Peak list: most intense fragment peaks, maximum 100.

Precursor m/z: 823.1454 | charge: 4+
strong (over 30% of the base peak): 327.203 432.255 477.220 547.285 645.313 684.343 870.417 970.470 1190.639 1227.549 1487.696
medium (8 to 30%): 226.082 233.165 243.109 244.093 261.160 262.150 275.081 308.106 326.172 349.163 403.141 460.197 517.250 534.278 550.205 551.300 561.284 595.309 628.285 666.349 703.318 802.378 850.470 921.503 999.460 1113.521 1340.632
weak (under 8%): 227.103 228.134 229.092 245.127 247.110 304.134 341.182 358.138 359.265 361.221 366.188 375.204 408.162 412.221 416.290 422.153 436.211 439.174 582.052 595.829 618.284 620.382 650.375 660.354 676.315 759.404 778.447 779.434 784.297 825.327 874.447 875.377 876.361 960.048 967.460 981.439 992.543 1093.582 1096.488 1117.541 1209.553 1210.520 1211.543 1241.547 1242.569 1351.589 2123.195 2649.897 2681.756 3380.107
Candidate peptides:
  AVPAPNHQPEVFC[+57.0215]NQIFINNEWHDAVSR	0.90
Mods: carbamidomethylation on C13; Molecular formula: C146H213N43O43S; Calculated mass: 3288.5523 Da; Bond coverage: 11 of 27; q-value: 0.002; Specificity: one end was not made by the enzyme; Residues the ladder does not order: A1-I16, S27-R28
Explained peaks: 245.127 [y2-NH3], 262.150 [y2], 326.172 [internal PEV], 349.163 [internal PNH], 358.138 [internal NNE], 361.221 [y3], 375.204 [internal FIN], 403.141 [internal C[+57.0215]NQ], 432.255 [y4], 439.174 [internal WHD], 477.220 [internal PNHQ], 517.250 [internal PAPNH], 547.285 [y5], 550.205 [internal FC[+57.0215]NQ], 645.313 [internal PAPNHQ], 684.343 [y6], 703.318 [internal PNHQPE], 870.417 [y7], 981.439 [y8-H2O], 999.460 [y8], 1096.488 [y9-NH3], 1113.521 [y9], 1209.553 [y10-H2O], 1210.520 [y10-NH3], 1227.549 [y10], 1340.632 [y11], 1487.696 [y12]

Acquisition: Derived from Mus musculus. Experimental condition: material: heart mitochondria; extract: digitonin, BN-PAGE gel slices. The proteins had been digested by trypsin. Source instrument: Q Exactive. These are deconvoluted peaks, so an ion of higher charge, the precursor included, can appear at its 1+ m/z.